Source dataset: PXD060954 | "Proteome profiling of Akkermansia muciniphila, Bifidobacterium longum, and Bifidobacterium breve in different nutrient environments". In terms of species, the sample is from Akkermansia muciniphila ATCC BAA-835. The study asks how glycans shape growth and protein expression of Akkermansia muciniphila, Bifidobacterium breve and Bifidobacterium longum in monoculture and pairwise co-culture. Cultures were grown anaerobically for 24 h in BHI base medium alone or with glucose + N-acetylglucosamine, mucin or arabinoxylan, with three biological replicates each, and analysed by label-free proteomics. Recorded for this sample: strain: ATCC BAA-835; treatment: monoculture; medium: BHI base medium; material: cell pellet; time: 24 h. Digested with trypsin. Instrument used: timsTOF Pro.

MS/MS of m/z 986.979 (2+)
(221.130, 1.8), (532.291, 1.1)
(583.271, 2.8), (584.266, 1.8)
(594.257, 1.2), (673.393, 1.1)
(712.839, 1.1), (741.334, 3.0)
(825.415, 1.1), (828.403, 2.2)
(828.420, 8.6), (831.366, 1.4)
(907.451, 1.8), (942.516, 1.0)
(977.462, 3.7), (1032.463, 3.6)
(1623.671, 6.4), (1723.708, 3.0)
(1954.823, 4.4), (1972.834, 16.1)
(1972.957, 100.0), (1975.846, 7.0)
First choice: PIDQEGTYQLPEAQLDR
Certainty: fairly high, 85%
PTMs: none
Calculated mass: 1971.9538 Da
Explained intensity: 68%
Backbone bonds with an ion: 4 of 16
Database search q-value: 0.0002
Species: Akkermansia muciniphila
Observed mass: 1971.943 Da
Termini: one end was not made by the enzyme
Stretches of unproven order: P1-E5, G6-T7, Y8-Q9, P11-R17
Fragment annotation: 1972.957 -> precursor, 828.420 -> y7, 1032.463 -> b9, 741.334 -> b7, 583.271 -> b5